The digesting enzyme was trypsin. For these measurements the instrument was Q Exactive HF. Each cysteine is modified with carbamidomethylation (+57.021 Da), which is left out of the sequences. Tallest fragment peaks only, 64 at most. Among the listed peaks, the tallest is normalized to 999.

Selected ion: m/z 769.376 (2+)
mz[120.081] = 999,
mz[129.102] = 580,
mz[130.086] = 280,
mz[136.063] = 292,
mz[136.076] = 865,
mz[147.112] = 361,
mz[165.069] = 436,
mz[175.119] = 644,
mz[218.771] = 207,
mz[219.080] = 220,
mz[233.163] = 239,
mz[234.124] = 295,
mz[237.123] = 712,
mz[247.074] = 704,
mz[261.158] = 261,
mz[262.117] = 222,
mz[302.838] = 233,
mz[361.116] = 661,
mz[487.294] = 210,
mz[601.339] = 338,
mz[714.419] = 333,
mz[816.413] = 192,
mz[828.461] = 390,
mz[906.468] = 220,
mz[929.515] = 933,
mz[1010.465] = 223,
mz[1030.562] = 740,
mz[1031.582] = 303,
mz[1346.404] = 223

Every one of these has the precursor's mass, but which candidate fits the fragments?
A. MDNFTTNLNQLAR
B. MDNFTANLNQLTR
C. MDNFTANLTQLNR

A, i.e. MDNFTTNLNQLAR.

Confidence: 99%
Assigned peaks: imm. F = 120.08, y8 = 929.52, y9 = 1030.56, b2 = 247.07, b3 = 361.12, y1 = 175.12, y7 = 828.46, y5 = 601.34, y6 = 714.42, NF-CO internal = 234.12, NF internal = 262.12, a2 = 219.08, y4 = 487.29